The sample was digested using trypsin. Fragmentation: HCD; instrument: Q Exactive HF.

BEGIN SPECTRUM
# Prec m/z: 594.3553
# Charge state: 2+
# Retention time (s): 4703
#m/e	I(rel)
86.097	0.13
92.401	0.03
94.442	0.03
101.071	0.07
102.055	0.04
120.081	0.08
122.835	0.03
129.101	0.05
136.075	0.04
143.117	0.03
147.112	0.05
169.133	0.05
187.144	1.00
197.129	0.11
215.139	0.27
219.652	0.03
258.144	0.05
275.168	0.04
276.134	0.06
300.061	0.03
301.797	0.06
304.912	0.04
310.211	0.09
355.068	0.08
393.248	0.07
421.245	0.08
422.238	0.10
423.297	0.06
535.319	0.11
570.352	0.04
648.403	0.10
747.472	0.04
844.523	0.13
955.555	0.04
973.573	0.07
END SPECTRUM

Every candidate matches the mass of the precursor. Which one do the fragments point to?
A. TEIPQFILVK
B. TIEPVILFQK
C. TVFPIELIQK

Selected: B, TIEPVILFQK. Looking at matched b and y ions, we get 4 for A, 9 for B and 2 for C.

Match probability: 99%
Annotation: 187.144 [a2] | 215.139 [b2] | 844.523 [y7] | 86.097 [imm. L/I] | 535.319 [y4] | 197.129 [b2-H2O] | 422.238 [y3] | 648.403 [y5] | 310.211 [internal PVI] | 120.081 [imm. F] | 973.573 [y8] | 101.071 [imm. Q] | 423.297 [internal PVIL] | 276.134 [internal FQ] | 258.144 [y2-NH3] | 147.112 [y1] | 129.101 [y1-H2O] | 102.055 [imm. E] | 275.168 [y2] | 955.555 [y8-H2O] | 747.472 [y6]